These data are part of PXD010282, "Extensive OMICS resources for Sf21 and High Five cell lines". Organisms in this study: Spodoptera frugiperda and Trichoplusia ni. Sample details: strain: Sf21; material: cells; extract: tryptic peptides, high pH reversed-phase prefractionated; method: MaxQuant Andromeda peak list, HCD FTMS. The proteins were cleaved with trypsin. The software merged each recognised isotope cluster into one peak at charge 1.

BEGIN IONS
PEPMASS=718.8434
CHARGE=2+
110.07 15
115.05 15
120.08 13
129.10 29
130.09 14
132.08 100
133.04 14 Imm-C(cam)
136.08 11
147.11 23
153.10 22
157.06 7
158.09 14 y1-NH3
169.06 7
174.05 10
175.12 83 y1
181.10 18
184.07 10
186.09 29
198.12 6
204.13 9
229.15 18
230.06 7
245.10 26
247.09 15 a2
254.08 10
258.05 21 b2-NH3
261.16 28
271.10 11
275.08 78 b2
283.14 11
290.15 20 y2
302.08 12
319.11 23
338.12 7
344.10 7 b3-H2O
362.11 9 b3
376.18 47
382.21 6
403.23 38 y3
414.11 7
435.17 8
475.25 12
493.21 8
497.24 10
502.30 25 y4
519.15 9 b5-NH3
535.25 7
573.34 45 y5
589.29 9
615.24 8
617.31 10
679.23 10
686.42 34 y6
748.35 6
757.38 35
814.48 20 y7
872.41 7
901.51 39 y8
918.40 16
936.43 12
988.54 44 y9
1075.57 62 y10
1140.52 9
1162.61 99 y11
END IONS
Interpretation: NC[Carbamidomethyl]SSSSQLAVIDR (99%)
Modified residues: carbamidomethylation on C2
Theoretical neutral mass: 1435.6725 Da
Precursor mass error: -0.2 ppm
Cleavages seen: 11 of 12
Residues whose order the peaks leave open: N1-C2